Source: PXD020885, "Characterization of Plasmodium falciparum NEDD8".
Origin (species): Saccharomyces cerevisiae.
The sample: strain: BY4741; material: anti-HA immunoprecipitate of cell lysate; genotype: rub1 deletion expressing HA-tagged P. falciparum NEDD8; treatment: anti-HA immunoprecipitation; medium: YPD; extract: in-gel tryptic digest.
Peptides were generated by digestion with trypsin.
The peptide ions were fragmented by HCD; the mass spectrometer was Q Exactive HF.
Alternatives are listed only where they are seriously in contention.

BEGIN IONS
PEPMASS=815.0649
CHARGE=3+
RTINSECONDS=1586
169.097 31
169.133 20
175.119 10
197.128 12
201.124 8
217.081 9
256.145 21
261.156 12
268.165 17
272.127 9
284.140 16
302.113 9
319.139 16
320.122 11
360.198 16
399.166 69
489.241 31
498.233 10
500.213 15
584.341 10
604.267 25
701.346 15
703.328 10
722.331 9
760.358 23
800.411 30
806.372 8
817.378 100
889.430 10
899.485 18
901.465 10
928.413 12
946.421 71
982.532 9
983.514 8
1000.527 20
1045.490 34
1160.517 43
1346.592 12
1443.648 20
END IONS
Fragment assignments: 817.378 [y8], 946.421 [y9], 399.166 [PWD internal], 1160.517 [y11], 1045.490 [y10], 489.241 [y4], 800.411 [b7], 604.267 [y5], 760.358 [y7], 256.145 [PW-CO internal], 1443.648 [y13], 1000.527 [b9], 899.485 [b8], 284.140 [PW internal], 360.198 [y3], 701.346 [b6], 500.213 [TPWD internal], 928.413 [y9-H2O], 1346.592 [y12], 175.119 [y1], 498.233 [PWDV internal], 302.113 [WD internal], 217.081 [b2], 722.331 [y13++], 201.124 [VT internal]
Call: TDVKEQVVTPWDVEGGVDEQGR (confidence 99%)
Modified residues: none
Elemental formula: C104H163N29O39
Mass error: +2.7 ppm
Cleavages seen: 15 of 21
Protein match: Tryptophan--tRNA ligase, cytoplasmic (WRS1, Q12109)
Position in protein: 20-41
Residues the ladder does not order: T1-D2, V3-Q6, G16-V17, Q20-G21